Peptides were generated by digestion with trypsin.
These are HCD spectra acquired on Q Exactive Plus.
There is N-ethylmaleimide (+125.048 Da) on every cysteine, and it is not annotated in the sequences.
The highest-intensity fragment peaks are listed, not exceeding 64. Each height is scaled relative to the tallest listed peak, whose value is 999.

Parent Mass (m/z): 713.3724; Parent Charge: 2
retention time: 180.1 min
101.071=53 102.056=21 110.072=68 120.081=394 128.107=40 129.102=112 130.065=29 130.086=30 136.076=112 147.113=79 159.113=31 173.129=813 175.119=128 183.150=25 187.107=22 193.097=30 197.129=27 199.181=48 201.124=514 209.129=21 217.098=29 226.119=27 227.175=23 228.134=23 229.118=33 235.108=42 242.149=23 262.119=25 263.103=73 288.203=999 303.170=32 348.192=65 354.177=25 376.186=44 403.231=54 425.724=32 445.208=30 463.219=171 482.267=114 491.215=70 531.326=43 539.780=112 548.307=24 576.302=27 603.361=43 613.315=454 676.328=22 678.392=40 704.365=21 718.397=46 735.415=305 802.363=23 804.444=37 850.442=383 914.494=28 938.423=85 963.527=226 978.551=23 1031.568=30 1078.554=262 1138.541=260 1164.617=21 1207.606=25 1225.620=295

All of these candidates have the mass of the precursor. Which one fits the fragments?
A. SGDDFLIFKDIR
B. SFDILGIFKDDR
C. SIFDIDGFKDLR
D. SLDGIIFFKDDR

C, i.e. SIFDIDGFKDLR. Tally of matched b and y ions: 6 for A, 8 for B, 19 for C and 4 for D.

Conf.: high
Ions assigned: imm(F) (120.081); a2 (173.129); y1 (175.119); b2 (201.124); internal DI (229.118); internal FD-CO (235.108); internal FD (263.103); y2 (288.203); b3 (348.192); internal IFD (376.186); y3 (403.231); y7²⁺ (425.724); b4-H2O (445.208); b4 (463.219); y8²⁺ (482.267); internal FDID (491.215); y4 (531.326); y9²⁺ (539.780); a5 (548.307); b5 (576.302); y10²⁺ (613.315); y5 (678.392); parent-H2O²⁺ (704.365); y6 (735.415); y7 (850.442); y8 (963.527); y9 (1078.554); b10 (1138.541); y10-H2O (1207.606); y10 (1225.620)